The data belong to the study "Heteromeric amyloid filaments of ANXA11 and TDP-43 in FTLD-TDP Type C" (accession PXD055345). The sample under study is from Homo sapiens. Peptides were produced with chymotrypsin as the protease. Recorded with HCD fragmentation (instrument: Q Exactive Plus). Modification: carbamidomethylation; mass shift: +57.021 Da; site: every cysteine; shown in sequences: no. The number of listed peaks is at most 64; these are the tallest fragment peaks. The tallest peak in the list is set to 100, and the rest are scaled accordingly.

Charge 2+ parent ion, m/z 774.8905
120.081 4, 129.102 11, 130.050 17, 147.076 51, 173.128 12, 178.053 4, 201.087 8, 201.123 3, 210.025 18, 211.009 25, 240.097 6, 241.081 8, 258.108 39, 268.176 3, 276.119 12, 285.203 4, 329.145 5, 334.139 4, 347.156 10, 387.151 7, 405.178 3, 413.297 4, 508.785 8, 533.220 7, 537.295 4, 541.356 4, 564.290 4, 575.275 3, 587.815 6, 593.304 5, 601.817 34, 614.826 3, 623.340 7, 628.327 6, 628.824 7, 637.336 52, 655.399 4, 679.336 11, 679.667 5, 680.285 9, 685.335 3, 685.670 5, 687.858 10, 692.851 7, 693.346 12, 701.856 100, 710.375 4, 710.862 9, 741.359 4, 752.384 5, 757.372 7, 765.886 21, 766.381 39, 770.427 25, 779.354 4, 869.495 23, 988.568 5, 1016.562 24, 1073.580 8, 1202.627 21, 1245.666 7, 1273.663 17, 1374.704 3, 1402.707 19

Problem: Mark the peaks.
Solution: y1 147.076, y2 276.119, y3 347.156, y5 533.220, y6 680.285, y7 779.354, b2 285.203, b3 413.297, b4 541.356, b5 655.399, b6 770.427, b7 869.495, b8 1016.562, b8^2+ 508.785, b9 1073.580, b9^2+ 537.295, b10 1202.627, b10^2+ 601.817, b11 1273.663, b11^2+ 637.336, b12 1402.707, b12^2+ 701.856, y1-17 130.050, y2-18 258.108, y3-18 329.145, b2-17 268.176, b10-17^2+ 593.304, b11-18^2+ 628.327, b11-17^2+ 628.824, b12-18^2+ 692.851, b12-17^2+ 693.346, a8 988.568, a11 1245.666, a12 1374.704, p-18^2+ 765.886, p-17^2+ 766.381, internal EA 201.087, internal FGE 334.139, internal GEAE 387.151, internal FGEA 405.178, immonium F 120.081

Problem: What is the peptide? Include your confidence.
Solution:
#1 KRKQNDVFGEAEQ - high, 99%